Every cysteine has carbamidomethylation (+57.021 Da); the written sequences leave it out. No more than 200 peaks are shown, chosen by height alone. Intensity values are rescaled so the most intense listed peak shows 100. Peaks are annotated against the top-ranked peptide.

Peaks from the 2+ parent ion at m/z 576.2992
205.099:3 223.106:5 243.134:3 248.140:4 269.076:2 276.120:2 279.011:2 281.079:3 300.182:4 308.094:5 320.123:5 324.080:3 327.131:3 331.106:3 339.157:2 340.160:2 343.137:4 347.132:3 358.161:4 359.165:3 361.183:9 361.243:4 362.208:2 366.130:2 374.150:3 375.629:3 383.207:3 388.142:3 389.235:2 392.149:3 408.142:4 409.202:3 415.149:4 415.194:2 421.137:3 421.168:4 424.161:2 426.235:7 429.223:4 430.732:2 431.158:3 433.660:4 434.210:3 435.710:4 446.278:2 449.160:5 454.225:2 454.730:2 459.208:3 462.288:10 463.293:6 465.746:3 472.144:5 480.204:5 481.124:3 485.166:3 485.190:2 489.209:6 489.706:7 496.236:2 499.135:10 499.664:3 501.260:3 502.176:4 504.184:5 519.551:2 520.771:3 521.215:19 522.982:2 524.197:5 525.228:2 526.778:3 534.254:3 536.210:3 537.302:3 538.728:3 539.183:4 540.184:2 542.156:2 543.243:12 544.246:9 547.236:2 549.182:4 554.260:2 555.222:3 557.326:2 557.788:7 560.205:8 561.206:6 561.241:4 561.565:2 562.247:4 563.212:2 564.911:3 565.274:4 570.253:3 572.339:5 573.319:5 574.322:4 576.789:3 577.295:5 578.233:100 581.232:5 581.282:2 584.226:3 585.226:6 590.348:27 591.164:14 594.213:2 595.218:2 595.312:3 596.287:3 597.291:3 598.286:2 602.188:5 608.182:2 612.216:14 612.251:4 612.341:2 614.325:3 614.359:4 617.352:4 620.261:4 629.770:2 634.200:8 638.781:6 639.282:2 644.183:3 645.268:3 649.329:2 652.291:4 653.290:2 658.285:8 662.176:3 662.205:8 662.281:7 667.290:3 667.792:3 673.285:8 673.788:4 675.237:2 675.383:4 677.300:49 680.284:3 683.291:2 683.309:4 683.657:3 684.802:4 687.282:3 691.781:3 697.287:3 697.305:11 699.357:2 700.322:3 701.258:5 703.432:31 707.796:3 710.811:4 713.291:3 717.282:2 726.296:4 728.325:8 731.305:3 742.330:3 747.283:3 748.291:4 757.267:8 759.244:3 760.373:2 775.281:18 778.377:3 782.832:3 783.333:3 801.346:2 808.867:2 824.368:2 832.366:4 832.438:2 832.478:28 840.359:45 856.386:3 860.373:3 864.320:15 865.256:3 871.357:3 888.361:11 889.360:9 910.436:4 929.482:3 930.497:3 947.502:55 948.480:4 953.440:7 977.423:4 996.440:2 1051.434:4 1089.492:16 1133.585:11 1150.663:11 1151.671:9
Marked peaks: y(3) +TIK = 361.24 | y(4) +T = 462.29 | y(5) +Q = 590.35 | y(6) +L = 703.43 | y(7) +E = 832.48 | y(8) +D = 947.50 | b(2) +GF = 205.10 | b(3) +D = 320.12 | b(4) +E = 449.16 | y(5)-H2O = 572.34 | y(5)-NH3 = 573.32 | y(8)-H2O = 929.48 | y(8)-NH3++ = 465.75 | b(4)-H2O = 431.16 | b(6)-NH3 = 673.29 | a(4) = 421.17 | internal-DEL = 358.16 | y(4) 13C = 463.29
Peptide: GFDELQTTIK
Confidence: high
Alternative assignments: none close
Formula: C51H82N12O18 | Backbone bonds with an ion: 6 of 9 | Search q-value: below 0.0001 | Taxon: Saccharomyces cerevisiae

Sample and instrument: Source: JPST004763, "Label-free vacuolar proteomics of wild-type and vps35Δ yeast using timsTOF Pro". The sample derives from Saccharomyces cerevisiae. The peptides come from proteins digested with trypsin. Run on timsTOF Pro.